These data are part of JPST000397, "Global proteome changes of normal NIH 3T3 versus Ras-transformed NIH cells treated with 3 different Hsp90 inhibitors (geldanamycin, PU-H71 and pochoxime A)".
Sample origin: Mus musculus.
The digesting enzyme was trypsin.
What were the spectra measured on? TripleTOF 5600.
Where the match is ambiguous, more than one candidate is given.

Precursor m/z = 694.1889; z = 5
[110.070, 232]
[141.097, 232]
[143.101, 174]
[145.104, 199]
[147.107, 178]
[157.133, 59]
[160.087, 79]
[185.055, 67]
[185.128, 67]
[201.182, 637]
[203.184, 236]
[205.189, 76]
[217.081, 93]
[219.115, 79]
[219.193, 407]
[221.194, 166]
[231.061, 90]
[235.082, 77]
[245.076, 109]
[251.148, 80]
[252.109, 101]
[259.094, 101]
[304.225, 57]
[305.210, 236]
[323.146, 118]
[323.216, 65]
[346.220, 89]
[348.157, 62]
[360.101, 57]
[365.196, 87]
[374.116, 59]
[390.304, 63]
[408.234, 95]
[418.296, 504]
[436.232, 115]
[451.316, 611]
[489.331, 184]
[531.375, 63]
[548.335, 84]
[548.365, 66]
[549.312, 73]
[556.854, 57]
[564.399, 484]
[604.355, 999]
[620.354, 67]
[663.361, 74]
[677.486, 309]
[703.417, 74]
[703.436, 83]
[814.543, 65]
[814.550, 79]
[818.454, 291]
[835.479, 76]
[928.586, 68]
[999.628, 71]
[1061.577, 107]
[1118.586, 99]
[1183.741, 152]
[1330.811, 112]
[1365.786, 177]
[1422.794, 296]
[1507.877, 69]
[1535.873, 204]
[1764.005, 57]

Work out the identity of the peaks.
{"y(1)": 451.316, "y(2)": 564.399, "y(3)": 677.486, "y(4)": 814.543, "y(5)": 928.586, "y(6)": 999.628, "y(7)^2": 556.854, "y(8)": 1183.741, "y(9)": 1330.811, "b(1)": 418.296, "b(2)": 489.331, "b(3)": 604.355, "b(4)": 703.436, "b(5)": 818.454, "b(7)": 1365.786, "b(8)": 1422.794, "b(9)": 1535.873, "b(11)": 1764.005, "y(7)-NH3^2": 548.335, "a(1)": 390.304, "internal AL-CO": 157.133, "internal AL": 185.128, "internal DE-CO": 217.081, "internal DD": 231.061, "internal DE": 245.076, "internal HL": 251.148, "internal NH": 252.109, "internal EE": 259.094, "internal ANH": 323.146, "internal EFA": 348.157, "internal DDE": 360.101, "internal DEE": 374.116, "internal LANH": 436.232, "internal DK[+304.2054]D": 663.361, "Imm-H": 110.070, "cleaved tag": 305.210}

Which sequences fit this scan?
#1 [+304.2054]-LADVDK[+304.2054]DGLLDDEEFALANHLIK[+304.2054] (prob. 0.99)

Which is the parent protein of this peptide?
EH domain-containing protein 1 (Ehd1, Q9WVK4), residues 487 to 509.

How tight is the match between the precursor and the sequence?
theoretical_mz=694.1897; error=-1.2 ppm.

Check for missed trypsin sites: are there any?
1: after K6.

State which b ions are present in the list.
b1, b2, b3, b4, b5, b7, b8, b9 and b11.